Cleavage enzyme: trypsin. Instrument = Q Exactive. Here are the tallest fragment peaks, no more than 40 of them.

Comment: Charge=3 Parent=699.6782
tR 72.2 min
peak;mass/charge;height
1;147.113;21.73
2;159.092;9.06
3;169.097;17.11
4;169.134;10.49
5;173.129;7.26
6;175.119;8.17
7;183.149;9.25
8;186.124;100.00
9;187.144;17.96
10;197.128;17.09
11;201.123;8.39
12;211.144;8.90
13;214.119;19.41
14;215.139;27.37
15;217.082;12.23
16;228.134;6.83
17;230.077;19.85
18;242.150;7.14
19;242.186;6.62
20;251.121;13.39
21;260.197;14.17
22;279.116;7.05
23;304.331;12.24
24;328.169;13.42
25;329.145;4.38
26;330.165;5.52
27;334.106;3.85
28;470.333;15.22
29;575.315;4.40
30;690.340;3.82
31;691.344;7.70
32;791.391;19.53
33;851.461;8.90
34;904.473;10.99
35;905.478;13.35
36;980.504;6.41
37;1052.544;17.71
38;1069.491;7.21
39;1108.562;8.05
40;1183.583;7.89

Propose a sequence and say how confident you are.
* NVDTLADM(+15.99)IQEHDEPILK (prob. 99%)

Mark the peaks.
- y1, 147.113
- int. PI-CO, 183.149
- a2, 186.124
- y3++, 187.144
- int. PI, 211.144
- b2, 214.119
- int. DT, 217.082
- int. IQ, 242.150
- y2-H2O, 242.186
- y2, 260.197
- b3, 329.145
- int. DTL, 330.165
- int. ADM(+15.99), 334.106
- y4, 470.333
- y7, 851.461
- y8, 980.504
- y9, 1108.562
Probable co-eluting peptide: LTMFLTDSNNIK, charge 2, m/z 698.86; its peaks: b2 215.139, y5 575.315, y6 690.340, y7 791.391, y8 904.473